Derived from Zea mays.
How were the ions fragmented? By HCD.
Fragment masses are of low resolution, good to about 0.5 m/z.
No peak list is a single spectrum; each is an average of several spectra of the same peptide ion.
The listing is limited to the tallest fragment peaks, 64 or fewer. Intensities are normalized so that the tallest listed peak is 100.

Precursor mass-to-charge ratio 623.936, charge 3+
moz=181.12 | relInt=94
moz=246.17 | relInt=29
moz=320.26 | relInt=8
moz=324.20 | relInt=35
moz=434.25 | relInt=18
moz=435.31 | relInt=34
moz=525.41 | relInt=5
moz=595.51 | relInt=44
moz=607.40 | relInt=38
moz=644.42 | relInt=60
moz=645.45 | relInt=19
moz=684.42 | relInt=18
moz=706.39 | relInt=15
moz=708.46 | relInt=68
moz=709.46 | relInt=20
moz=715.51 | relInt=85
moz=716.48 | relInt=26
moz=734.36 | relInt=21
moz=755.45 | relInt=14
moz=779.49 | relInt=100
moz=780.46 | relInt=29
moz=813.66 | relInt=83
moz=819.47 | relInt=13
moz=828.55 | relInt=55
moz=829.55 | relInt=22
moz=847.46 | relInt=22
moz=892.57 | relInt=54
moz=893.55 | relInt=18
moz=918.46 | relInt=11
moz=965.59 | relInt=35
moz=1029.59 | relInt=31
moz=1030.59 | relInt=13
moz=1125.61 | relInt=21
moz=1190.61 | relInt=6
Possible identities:
* DEYC(cam)LC(cam)HLATGDM(ox)LR [99%]
Modified residues: carbamidomethylation on C4, carbamidomethylation on C6 and oxidation on M13; Elemental formula: C76H120N22O27S3; Calculated mass: 1868.7855 Da; Cleavages seen: 8 of 14; Residues whose order the peaks leave open: D1-E2, Y3-L5, G11-D12, M13-R15
Peak labels:
435.31 y3
607.40 y5
708.46 y6
779.49 y7
892.57 y8
1029.59 y9
595.51 y10 2+
813.66 y13 2+
709.46 y6 13C
780.46 y7 13C
893.55 y8 13C
1030.59 y9 13C